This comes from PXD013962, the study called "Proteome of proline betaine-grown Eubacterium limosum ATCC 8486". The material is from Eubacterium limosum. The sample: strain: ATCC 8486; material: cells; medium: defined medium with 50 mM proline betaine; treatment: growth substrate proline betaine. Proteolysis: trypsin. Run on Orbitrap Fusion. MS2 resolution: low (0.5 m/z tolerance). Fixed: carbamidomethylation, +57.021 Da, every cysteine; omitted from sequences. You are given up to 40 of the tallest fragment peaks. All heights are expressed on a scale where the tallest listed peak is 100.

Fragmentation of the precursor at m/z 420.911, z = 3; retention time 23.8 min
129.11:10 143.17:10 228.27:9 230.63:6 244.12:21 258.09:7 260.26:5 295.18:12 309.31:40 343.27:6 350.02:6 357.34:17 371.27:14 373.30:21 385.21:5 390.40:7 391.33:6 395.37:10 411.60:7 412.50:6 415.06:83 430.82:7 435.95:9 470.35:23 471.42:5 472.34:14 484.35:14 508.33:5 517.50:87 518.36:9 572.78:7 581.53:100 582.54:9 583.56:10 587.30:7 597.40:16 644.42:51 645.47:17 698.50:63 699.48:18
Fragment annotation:
260.26 → y2
373.30 → y3
472.34 → y4
587.30 → y5
644.42 → y6
517.50 → y9^2
581.53 → y10^2
228.27 → b2
309.31 → b5^2
395.37 → b7^2
129.11 → y1-H2O
508.33 → y9-H2O^2
470.35 → b4-H2O
435.95 → y8^2 or b8-H2O^2
415.06 → precursor-H2O^3
471.42 → b4-H2O M+1
645.47 → y6 M+1
Likeliest peptide: VKYPEGDVLLK, secure
Explained intensity: 64% | Cleavages seen: 7 of 10 | Order not shown by the fragments: Y3-E5, L10-K11